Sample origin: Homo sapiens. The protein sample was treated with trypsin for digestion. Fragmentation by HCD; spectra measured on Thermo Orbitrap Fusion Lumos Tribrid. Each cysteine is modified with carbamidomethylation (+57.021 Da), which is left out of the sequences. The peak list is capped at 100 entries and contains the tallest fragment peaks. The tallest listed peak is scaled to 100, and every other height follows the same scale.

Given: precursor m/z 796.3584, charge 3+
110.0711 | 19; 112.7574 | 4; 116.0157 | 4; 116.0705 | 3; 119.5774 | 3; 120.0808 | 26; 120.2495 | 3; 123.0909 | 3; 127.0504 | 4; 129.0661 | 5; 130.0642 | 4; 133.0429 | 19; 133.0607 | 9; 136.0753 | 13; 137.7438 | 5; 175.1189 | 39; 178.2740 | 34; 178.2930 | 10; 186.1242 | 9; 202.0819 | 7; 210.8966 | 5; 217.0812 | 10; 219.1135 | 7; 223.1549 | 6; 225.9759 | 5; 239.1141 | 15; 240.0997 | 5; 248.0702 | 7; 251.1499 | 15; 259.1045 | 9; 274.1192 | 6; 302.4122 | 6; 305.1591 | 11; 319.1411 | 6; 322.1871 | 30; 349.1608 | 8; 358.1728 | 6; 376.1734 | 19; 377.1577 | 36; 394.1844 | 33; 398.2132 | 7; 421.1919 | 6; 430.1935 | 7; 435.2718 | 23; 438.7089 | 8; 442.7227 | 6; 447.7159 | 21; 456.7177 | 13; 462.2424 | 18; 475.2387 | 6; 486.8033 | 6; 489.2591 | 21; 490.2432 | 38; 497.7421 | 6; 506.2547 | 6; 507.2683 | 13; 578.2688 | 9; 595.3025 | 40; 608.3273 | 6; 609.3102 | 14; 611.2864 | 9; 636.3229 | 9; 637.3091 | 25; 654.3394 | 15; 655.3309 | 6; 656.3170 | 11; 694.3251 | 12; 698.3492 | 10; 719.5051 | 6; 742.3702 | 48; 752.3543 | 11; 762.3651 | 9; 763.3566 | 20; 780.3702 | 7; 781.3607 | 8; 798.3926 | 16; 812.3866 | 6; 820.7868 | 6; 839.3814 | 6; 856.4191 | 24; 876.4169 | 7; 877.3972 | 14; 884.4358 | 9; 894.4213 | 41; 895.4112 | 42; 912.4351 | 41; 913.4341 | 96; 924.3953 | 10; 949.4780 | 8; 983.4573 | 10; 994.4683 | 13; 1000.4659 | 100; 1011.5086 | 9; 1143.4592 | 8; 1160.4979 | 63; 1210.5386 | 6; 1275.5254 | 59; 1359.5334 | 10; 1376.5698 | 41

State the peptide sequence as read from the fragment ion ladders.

The precursor ion at m/z 796.3584 carries charge 3+, so its neutral mass is 2386.053 Da.

y series, reading in from the C-terminus, initial value water plus a proton (19.018):
y1 175.1189: +156.1011 = R
y2 322.1871: +147.0682 = F
y3 435.2718: +113.0847 = L/I
y4 595.3025: +160.0307 = C(+57.02)
y5 742.3702: +147.0677 = F
y6 856.4191: +114.0489 = N
y7 913.4341: +57.0150 = G
y8 1000.4659: +87.0318 = S
y9 1160.4979: +160.0320 = C(+57.02)
y10 1275.5254: +115.0275 = D
y11 1376.5698: +101.0444 = T
Difference between MH+ and the last y ion: 1010.49 = an unassigned stretch

b ions read from the N-terminal end; the starting point is a proton (1.007):
b 394.1844: +393.1771 = an unassigned stretch
b 507.2683: +113.0839 = L/I
b 654.3394: +147.0711 = F
b 798.3926: +144.0532 = tentatively G + S, order unknown
b 912.4351: +114.0425 = N
b 1011.5086: +99.0735 = V

Combined: (393.1771 Da)LF(144.0532 Da)NVTDCSGNFCLFR. These steps give only the mass of each gap. Leu and Ile weigh the same, so both are written L.

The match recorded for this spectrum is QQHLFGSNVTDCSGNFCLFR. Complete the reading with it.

The gap of 393.1771 is QQH, calculated 393.176.
The gap of 144.0532 is GS, calculated 144.053.
Total: 2386.058 Da calculated, 2386.053 Da from the precursor.

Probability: 99%
Matched peaks: 110.0711 = H immonium | 120.0808 = F immonium | 133.0429 = C(cam) immonium | 175.1189 = y(1) | 202.0819 = int SN | 217.0812 = int TD | 223.1549 = int HL-28 | 239.1141 = b(2)-18 | 240.0997 = b(2)-17 | 248.0702 = int CS | 251.1499 = int HL | 259.1045 = int GSN | 305.1591 = y(2)-17 | 319.1411 = int GNF | 322.1871 = y(2) | 358.1728 = int GSNV | 376.1734 = b(3)-18 | 377.1577 = b(3)-17 | 394.1844 = b(3) | 421.1919 = int FCL | 430.1935 = int NVTD | 435.2718 = y(3) | 447.7159 = b(8)-18^2+ | 456.7177 = b(8)^2+ | 489.2591 = b(4)-18 | 490.2432 = b(4)-17 | 497.7421 = b(9)-17^2+ | 506.2547 = b(9)^2+ | 507.2683 = b(4) | 595.3025 = y(4) | 636.3229 = b(5)-18 | 637.3091 = b(5)-17 | 654.3394 = b(5) | 694.3251 = b(6)-17 | 742.3702 = y(5) | 781.3607 = b(7)-17 | 798.3926 = b(7) | 839.3814 = y(6)-17 | 856.4191 = y(6) | 884.4358 = a(8) | 894.4213 = b(8)-18 | 895.4112 = b(8)-17 | 912.4351 = b(8) | 913.4341 = y(7) | 994.4683 = b(9)-17 | 1000.4659 = y(8) | 1011.5086 = b(9) | 1160.4979 = y(9) | 1210.5386 = b(11)-17 | 1275.5254 = y(10) | 1359.5334 = y(11)-17 | 1376.5698 = y(11)